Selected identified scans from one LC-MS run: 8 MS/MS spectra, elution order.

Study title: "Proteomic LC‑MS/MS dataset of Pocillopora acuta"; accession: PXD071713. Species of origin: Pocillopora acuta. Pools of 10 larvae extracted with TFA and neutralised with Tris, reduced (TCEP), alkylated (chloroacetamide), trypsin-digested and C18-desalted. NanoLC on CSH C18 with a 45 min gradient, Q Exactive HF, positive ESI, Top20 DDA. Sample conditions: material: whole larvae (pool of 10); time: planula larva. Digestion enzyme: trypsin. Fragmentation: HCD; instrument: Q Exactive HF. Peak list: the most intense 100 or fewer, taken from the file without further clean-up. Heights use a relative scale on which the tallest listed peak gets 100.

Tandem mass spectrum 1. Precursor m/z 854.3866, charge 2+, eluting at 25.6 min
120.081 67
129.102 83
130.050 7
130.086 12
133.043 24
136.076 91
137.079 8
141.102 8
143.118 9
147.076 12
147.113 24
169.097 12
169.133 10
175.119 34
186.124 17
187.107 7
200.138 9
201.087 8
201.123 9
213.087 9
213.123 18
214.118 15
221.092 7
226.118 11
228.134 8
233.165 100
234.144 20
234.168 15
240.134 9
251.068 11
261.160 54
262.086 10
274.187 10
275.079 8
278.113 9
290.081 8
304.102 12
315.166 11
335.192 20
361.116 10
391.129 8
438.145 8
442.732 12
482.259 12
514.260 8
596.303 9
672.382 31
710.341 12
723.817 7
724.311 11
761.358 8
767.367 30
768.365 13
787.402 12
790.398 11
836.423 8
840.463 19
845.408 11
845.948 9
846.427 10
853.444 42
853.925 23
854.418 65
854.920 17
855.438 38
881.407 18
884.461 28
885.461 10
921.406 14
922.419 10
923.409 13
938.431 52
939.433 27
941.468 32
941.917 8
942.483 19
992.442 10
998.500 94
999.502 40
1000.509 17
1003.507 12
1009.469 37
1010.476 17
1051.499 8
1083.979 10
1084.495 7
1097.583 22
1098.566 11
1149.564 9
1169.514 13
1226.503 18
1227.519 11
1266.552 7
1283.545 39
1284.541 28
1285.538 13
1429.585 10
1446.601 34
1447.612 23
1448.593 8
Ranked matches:
#1 FIYGGC[Carbamidomethyl]AGNGNNFTSK isolated at M+1 (confidence 99%)
Formula: C74H107N21O24S
Precursor neutral mass: 1706.759 Da (M+1 peak)
Peak annotations:
233.165: a(2)
136.076: Imm-Y
129.102: y(1)-H2O
120.081: Imm-F
261.160: b(2)
938.431: y(9)
1283.545: y(13)
1009.469: y(10)
1446.601: y(14)
767.367: y(7)
1284.541: y(13) M+1
939.433: y(9) M+1
147.113: y(1)
133.043: Imm-C(cam)
1447.612: y(14) M+1
335.192: y(3)
234.144: y(2)
881.407: y(8)
1010.476: y(10) M+1
234.168: a(2) M+1
921.406: y(9)-NH3
768.365: y(7) M+1
1285.538: y(13) M+2
482.259: y(4)
130.086: y(1)-NH3
710.341: y(6)
1429.585: y(14)-NH3
992.442: y(10)-NH3
278.113: YGG internal
596.303: y(5)
275.079: GGC[Carbamidomethyl] internal
137.079: Imm-Y M+1
438.145: YGGC[Carbamidomethyl] internal
221.092: YG internal

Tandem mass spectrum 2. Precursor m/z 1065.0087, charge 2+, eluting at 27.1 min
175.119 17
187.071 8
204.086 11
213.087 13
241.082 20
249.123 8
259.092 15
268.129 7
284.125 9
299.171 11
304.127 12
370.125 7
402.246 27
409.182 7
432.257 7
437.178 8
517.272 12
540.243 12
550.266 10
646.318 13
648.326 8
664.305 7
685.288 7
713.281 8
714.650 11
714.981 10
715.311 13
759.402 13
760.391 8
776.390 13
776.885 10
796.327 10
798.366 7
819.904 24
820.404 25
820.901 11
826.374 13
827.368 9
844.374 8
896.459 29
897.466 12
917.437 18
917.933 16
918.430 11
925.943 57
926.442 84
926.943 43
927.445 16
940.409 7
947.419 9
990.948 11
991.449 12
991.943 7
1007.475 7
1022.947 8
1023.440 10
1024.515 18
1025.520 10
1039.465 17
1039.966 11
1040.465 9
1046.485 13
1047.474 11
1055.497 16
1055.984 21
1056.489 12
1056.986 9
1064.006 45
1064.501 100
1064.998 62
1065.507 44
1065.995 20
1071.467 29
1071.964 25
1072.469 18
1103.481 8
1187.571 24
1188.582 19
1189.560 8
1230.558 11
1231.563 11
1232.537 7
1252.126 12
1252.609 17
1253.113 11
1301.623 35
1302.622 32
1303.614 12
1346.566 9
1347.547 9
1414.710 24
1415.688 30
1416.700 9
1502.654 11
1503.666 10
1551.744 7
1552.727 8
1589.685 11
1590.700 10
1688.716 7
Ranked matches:
#1 FEPDSHLNYQHLEDNIR isolated at M+2 (confidence 99%)
Formula: C93H135N27O31
Precursor neutral mass: 2128.003 Da (M+2 peak)
Peak annotations:
926.442: y(15) 2+ M+1
925.943: y(15) 2+
926.943: y(15) 2+ M+2
1301.623: y(10)
1302.622: y(10) M+1
896.459: y(7)
402.246: y(3)
820.404: y(13) 2+ M+1
1187.571: y(9)
1414.710: y(11)
819.904: y(13) 2+
1188.582: y(9) M+1
1024.515: y(8)
917.437: y(15)-NH3 2+
175.119: y(1)
917.933: y(15)-NH3 2+ M+1
927.445: y(15) 2+ M+3
1055.497: parent-NH3 2+
776.390: y(12) 2+
759.402: y(6)
646.318: y(5)
826.374: b(7)
897.466: y(7) M+1
1303.614: y(10) M+2
517.272: y(4)
820.901: y(13) 2+ M+2
918.430: y(15)-NH3 2+ M+2
1025.520: y(8) M+1
776.885: y(12) 2+ M+1
550.266: PDSHL internal
437.178: PDSH internal
713.281: b(6)
249.123: a(2)
1103.481: b(9)
664.305: PDSHLN internal
940.409: b(8)

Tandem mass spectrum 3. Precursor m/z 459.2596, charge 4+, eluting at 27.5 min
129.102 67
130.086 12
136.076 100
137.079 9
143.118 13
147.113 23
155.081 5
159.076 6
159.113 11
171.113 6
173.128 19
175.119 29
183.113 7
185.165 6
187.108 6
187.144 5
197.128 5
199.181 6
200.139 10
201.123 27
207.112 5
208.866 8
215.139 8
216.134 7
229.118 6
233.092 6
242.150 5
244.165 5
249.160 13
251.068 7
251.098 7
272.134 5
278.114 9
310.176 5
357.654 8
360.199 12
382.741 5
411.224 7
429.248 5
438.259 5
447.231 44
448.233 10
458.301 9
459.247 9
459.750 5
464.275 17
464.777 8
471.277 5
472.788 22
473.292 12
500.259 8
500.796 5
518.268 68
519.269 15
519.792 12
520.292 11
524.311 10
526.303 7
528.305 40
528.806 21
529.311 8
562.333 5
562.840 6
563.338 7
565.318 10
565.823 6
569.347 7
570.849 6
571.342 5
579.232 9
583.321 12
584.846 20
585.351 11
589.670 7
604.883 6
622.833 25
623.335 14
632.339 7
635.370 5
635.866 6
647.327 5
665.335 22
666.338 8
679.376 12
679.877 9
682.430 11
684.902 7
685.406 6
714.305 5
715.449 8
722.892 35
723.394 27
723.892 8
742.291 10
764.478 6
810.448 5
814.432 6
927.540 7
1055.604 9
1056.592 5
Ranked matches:
#1 IKRPPTAYQLFASANR isolated at M+1 (confidence 99%)
Formula: C83H133N25O22
Precursor neutral mass: 1833.009 Da (M+1 peak)
Peak annotations:
136.076: Imm-Y
518.268: y(5)
447.231: y(4)
528.305: b(9) 2+
175.119: y(1)
665.335: y(6)
528.806: b(9) 2+ M+1
584.846: b(10) 2+
464.275: b(8) 2+
519.269: y(5) M+1
519.792: b(9)-NH3 2+
360.199: y(3)
585.351: b(10) 2+ M+1
520.292: b(9)-NH3 2+ M+1
448.233: y(4) M+1
137.079: Imm-Y M+1
1055.604: b(9)
529.311: b(9) 2+ M+2
500.259: y(5)-H2O
666.338: y(6) M+1
464.777: b(8) 2+ M+1
927.540: b(8)
764.478: b(7)
272.134: y(2)-NH3
647.327: y(6)-H2O
382.741: b(7) 2+

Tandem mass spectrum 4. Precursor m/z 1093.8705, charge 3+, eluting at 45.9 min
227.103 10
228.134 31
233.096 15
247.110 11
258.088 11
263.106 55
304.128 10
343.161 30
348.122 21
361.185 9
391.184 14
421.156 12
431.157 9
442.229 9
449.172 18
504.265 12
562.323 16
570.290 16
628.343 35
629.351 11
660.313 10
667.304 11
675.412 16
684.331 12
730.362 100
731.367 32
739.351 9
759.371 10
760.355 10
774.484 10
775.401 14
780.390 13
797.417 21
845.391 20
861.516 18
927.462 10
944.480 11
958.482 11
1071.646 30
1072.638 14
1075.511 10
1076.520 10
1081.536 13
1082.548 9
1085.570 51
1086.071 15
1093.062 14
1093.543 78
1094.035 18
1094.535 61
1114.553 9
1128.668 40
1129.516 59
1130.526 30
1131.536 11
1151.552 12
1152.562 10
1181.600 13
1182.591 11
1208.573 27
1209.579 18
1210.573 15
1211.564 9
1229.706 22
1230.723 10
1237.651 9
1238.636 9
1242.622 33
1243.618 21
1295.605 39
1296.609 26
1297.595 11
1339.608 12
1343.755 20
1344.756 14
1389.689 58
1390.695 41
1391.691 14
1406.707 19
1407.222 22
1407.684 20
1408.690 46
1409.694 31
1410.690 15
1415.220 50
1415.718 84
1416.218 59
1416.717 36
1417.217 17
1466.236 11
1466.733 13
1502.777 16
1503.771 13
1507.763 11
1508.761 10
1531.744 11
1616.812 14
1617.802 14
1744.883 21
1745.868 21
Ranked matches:
#1 SEMTPEELAQREQEEFNTGPLSVLTQSVK isolated at M+2 (confidence 99%)
Formula: C139H225N37O52S
Precursor neutral mass: 3278.590 Da (M+2 peak)
Peak annotations:
1415.718: y(25) 2+ M+1
1416.218: y(25) 2+ M+2
1415.220: y(25) 2+
1128.668: y(11)
1416.717: y(25) 2+ M+3
1071.646: y(10)
1229.706: y(12)
348.122: b(3)
1343.755: y(13)
1406.707: y(25)-NH3 2+
861.516: y(8)
449.172: b(4)
562.323: y(5)
675.412: y(6)
1344.756: y(13) M+1
774.484: y(7)
431.157: b(4)-H2O
442.229: ELAQ internal
1237.651: y(22) 2+

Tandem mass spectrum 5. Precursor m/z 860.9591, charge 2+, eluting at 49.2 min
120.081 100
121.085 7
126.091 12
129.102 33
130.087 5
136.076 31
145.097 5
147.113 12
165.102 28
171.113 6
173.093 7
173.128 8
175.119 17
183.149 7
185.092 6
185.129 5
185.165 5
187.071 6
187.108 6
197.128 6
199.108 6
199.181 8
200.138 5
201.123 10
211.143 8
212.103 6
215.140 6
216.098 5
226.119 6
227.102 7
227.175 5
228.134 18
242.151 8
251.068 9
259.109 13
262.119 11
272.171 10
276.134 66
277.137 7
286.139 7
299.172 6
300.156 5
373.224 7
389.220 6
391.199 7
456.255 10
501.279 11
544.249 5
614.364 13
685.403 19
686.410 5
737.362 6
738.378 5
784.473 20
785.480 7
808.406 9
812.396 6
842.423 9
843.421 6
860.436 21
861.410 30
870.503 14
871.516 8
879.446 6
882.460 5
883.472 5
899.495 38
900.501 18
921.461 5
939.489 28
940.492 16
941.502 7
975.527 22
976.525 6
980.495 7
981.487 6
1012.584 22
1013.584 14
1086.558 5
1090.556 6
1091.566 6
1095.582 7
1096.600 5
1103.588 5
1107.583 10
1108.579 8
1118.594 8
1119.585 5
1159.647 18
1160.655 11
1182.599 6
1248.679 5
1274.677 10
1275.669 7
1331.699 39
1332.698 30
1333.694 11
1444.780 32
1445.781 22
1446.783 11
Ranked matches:
#1 FQIGDFIDVAIQTPR isolated at M+1 (confidence 99%)
Formula: C79H122N20O23
Precursor neutral mass: 1719.904 Da (M+1 peak)
Peak annotations:
120.081: Imm-F
276.134: b(2)
1331.699: y(12)
899.495: y(8)
1444.780: y(13)
1332.698: y(12) M+1
1012.584: y(9)
1445.781: y(13) M+1
784.473: y(7)
685.403: y(6)
900.501: y(8) M+1
1159.647: y(10)
175.119: y(1)
1013.584: y(9) M+1
259.109: b(2)-NH3
614.364: y(5)
1160.655: y(10) M+1
1333.694: y(12) M+2
501.279: y(4)
1446.783: y(13) M+2
272.171: y(2)
1274.677: y(11)
242.151: QI internal
277.137: b(2) M+1
1275.669: y(11) M+1
785.480: y(7) M+1
121.085: Imm-F M+1
373.224: y(3)
286.139: IGD internal
171.113: IG internal
389.220: b(3)
299.172: QIG internal
199.108: TP internal
185.129: AI internal
882.460: y(8)-NH3
686.410: y(6) M+1
544.249: b(5)-NH3

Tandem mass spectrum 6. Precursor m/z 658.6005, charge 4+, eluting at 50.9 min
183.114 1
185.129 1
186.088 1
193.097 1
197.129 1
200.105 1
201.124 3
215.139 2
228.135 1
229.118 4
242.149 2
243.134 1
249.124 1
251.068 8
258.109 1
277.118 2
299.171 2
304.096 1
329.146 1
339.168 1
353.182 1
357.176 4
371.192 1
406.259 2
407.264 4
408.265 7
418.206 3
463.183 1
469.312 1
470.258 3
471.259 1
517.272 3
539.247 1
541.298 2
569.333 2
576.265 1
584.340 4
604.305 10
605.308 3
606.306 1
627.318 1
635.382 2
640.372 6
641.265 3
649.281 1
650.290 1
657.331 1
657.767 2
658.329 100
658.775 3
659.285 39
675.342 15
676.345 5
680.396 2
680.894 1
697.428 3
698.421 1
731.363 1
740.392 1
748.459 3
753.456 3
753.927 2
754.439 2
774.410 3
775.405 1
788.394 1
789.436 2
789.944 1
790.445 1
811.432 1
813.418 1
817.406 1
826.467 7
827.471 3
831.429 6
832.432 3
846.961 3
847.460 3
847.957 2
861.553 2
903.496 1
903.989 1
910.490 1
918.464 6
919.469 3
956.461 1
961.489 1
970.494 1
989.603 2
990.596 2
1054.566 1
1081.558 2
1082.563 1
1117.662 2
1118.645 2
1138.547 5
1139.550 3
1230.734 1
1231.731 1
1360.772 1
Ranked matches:
#1 VEQIVAIAQELNALGYSGVASVNER isolated at M+1 (confidence 90%)
#2 VEQIVAIAQELN[Deamidated]ALGYSGVASVNER (confidence 5%)
Deamidation and a 13C precursor both add about 1 Da.
Formula: C114H188N32O39
Precursor neutral mass: 2630.373 Da (M+1 peak)
Peak annotations, taking the likeliest candidate:
675.342: y(6)
604.305: y(5)
918.464: y(9)
640.372: b(6)
831.429: y(8)
1138.547: y(11)
676.345: y(6) M+1
357.176: b(3)
229.118: b(2)
201.124: a(2)
517.272: y(4)
605.308: y(5) M+1
1139.550: y(11) M+1
418.206: y(3)
753.456: b(7)
919.469: y(9) M+1
774.410: y(7)
832.432: y(8) M+1
470.258: b(4)
569.333: b(5)
299.171: LNA internal
242.149: ALG internal
228.135: GVA internal
371.192: EQI internal
339.168: b(3)-H2O
329.146: AQE internal
471.259: b(4) M+1
813.418: y(8)-H2O
353.182: EQI-H2O internal
606.306: y(5) M+2

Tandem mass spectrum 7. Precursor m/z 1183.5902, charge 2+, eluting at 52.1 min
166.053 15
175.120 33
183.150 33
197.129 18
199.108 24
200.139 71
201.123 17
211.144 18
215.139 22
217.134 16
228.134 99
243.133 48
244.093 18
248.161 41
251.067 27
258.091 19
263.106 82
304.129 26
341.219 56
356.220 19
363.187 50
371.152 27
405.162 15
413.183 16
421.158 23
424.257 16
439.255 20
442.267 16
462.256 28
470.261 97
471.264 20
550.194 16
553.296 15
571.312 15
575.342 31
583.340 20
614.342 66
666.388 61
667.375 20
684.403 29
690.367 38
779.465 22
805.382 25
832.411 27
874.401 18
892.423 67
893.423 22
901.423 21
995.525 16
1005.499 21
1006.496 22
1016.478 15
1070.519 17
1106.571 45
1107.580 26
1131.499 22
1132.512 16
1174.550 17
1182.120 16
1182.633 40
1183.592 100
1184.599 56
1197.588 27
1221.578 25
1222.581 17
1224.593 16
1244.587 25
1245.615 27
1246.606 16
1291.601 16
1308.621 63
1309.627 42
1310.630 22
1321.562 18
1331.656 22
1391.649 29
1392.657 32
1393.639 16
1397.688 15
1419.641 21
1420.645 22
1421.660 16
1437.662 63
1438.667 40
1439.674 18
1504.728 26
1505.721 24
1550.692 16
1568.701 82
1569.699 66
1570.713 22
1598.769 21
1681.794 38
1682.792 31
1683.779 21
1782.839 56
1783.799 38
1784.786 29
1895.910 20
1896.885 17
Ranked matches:
#1 NILEITLMESDTLSDDLVDTK isolated at M+1 (confidence 99%)
Formula: C100H169N23O40S
Precursor neutral mass: 2365.166 Da (M+1 peak)
Peak annotations:
228.134: b(2)
470.261: b(4)
1568.701: y(14)
200.139: a(2)
892.423: y(8)
1569.699: y(14) M+1
1308.621: y(12)
1437.662: y(13)
666.388: b(6)-H2O
1782.839: y(16)
341.219: b(3)
363.187: y(3)
243.133: LE internal
1106.571: y(10)
1309.627: y(12) M+1
248.161: y(2)
1438.667: y(13) M+1
690.367: y(6)
1681.794: y(15)
1682.792: y(15) M+1
575.342: y(5)
684.403: b(6)
462.256: y(4)
1107.580: y(10) M+1
1221.578: y(11)
805.382: y(7)
215.139: IT internal
779.465: b(7)-H2O
1006.496: y(9) M+1
893.423: y(8) M+1
1310.630: y(12) M+2
1420.645: y(13)-NH3
1570.713: y(14) M+2
1005.499: y(9)
1419.641: y(13)-H2O
667.375: b(6)-NH3
471.264: b(4) M+1
583.340: b(5)
1895.910: y(17)
356.220: ILE internal
197.129: IT-H2O internal
1439.674: y(13) M+2
874.401: y(8)-H2O
1222.581: y(11) M+1
201.123: LS internal
1550.692: y(14)-H2O
442.267: a(4)
1421.660: y(13)-NH3 M+1
1291.601: y(12)-NH3

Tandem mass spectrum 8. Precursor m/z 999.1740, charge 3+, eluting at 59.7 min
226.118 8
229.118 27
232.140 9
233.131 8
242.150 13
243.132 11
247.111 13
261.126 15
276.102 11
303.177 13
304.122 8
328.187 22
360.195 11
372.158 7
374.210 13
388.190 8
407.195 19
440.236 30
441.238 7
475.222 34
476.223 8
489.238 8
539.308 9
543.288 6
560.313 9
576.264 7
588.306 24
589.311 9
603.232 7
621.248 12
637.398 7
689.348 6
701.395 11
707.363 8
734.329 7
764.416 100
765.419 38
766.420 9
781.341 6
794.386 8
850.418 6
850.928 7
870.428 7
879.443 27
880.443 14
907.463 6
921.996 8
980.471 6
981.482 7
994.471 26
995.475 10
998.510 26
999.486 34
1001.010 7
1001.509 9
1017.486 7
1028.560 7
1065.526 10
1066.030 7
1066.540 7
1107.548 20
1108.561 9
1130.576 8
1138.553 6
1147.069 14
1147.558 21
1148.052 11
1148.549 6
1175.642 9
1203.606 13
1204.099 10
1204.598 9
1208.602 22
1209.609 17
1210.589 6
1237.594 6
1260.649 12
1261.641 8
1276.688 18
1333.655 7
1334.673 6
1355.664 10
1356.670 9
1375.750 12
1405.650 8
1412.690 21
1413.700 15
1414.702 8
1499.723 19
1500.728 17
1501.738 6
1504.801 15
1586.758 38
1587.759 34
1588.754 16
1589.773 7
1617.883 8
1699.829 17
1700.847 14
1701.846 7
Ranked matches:
#1 DLVM[Oxidation]LLYETSLLSSGFTLDDPQVHAGR isolated at M+2 (confidence 99%)
Formula: C132H209N33O44S
Precursor neutral mass: 2994.500 Da (M+2 peak)
Peak annotations:
764.416: y(7)
1586.758: y(15)
765.419: y(7) M+1
475.222: b(4)
1587.759: y(15) M+1
440.236: y(4)
229.118: b(2)
879.443: y(8)
994.471: y(9)
588.306: b(5)
1208.602: y(11)
328.187: b(3)
1412.690: y(13)
1107.548: y(10)
1499.723: y(14)
1209.609: y(11) M+1
1500.728: y(14) M+1
1699.829: y(16)
1588.754: y(15) M+2
261.126: M[Oxidation]L internal
1413.700: y(13) M+1
880.443: y(8) M+1
1147.069: y(21) 2+
303.177: y(3)
374.210: M[Oxidation]LL internal
247.111: VM[Oxidation] internal
1203.606: y(22) 2+
360.195: LVM[Oxidation] internal
701.395: b(6)
1355.664: y(12)
995.475: y(9) M+1
1065.526: y(20) 2+
1204.099: y(22) 2+ M+1
1001.509: y(19) 2+ M+1
1204.598: y(22) 2+ M+2
766.420: y(7) M+2
1356.670: y(12) M+1
539.308: y(5)
560.313: a(5)
232.140: y(2)
1108.561: y(10) M+1
589.311: b(5) M+1
1414.702: y(13) M+2
226.118: PQ internal
233.131: M[Oxidation]L-CO internal
476.223: b(4) M+1
1333.655: y(24) 2+
1066.030: y(20) 2+ M+1
1001.010: y(19) 2+
1066.540: y(20) 2+ M+2
441.238: y(4) M+1
1501.738: y(14) M+2
1138.553: y(21)-NH3 2+
850.418: y(16) 2+